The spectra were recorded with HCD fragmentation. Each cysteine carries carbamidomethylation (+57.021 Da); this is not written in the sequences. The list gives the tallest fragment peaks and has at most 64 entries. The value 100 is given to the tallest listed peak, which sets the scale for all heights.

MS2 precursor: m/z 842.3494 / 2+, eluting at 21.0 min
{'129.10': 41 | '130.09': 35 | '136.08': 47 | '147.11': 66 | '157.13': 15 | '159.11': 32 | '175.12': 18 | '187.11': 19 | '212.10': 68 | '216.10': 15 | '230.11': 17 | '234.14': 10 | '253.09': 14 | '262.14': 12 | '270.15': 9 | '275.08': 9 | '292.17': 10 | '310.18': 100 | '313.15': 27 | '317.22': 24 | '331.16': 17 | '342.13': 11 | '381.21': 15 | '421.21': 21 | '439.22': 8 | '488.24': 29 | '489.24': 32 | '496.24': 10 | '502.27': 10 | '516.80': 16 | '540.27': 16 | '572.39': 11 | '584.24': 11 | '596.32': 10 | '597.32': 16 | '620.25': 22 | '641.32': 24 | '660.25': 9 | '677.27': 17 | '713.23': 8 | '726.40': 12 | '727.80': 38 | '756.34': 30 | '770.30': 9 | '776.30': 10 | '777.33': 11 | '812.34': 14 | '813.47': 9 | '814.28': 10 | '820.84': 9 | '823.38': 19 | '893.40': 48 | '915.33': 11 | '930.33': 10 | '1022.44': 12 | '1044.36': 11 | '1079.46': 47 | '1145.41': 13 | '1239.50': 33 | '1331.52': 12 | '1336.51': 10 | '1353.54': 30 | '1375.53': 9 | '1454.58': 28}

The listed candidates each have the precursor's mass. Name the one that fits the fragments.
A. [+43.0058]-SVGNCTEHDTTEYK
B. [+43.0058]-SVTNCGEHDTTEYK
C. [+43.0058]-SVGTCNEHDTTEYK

B
Matched ions (b and y): 12 for A, 18 for B and 12 for C.

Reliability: very high
What each peak is: 129.10 y1-H2O, 130.09 y1-NH3, 136.08 immonium Y, 147.11 y1, 212.10 b2-H2O, 216.10 internal-TN, 230.11 b2, 253.09 internal-HD, 275.08 internal-NC, 292.17 y2-H2O, 310.18 y2, 313.15 b3-H2O, 331.16 b3, 421.21 y3-H2O, 439.22 y3, 540.27 y4, 620.25 y10^2+, 641.32 y5, 677.27 y11^2+, 727.80 y12^2+, 756.34 y6, 777.33 y13^2+, 893.40 y7, 1022.44 y8, 1079.46 y9, 1239.50 y10, 1336.51 y11-NH3, 1353.54 y11, 1454.58 y12